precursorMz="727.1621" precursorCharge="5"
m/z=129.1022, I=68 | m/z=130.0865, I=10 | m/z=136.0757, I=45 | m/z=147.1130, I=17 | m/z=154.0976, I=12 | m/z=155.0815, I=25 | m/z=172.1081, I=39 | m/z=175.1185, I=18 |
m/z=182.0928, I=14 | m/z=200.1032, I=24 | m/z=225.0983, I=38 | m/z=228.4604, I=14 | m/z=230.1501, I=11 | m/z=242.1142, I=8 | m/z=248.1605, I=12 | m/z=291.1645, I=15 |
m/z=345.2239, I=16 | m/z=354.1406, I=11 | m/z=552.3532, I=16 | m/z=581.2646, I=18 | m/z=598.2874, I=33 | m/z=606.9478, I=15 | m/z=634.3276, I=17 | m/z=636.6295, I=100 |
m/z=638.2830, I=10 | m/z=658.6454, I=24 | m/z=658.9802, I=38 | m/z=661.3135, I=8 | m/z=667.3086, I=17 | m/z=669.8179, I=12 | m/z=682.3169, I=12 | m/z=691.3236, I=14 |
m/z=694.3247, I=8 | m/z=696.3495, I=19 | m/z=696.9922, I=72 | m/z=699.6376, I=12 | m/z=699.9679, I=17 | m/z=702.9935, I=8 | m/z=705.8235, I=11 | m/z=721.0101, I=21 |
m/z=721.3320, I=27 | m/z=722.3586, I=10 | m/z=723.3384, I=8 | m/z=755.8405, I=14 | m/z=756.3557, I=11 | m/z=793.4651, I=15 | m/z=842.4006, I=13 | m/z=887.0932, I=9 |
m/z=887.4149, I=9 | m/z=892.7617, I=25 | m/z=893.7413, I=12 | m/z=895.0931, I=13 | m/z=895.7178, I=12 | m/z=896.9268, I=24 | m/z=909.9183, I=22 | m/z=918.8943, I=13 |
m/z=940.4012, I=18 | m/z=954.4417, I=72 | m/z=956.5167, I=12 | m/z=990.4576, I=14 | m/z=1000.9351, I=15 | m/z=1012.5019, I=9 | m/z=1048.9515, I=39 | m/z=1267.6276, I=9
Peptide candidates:
#1 KLNPVPGSYPTQSCHPHLSPSHPVSQTQHASGQK: 0.60
#2 anything else: 0.40
Fragment matches: [(147.1130, "y1"), (1267.6276, "y12"), (634.3276, "y12 2+"), (892.7617, "y25 3+"), (552.3532, "b5"), (793.4651, "b8"), (956.5167, "b9"), (129.1022, "y1-H2O"), (130.0865, "y1-NH3"), (136.0757, "immonium Y")]

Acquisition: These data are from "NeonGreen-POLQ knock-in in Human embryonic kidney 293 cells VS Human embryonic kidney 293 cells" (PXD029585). The material is from Homo sapiens. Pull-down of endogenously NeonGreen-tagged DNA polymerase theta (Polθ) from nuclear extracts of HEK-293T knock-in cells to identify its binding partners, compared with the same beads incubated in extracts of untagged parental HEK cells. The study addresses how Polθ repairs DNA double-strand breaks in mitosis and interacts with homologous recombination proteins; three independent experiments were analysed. Sample details: strain: HEK-293T; material: nuclear extract; extract: mNeonGreen-Trap immunoprecipitation. Proteins were proteolysed with trypsin. Run on Orbitrap Exploris 480, fragmented with HCD.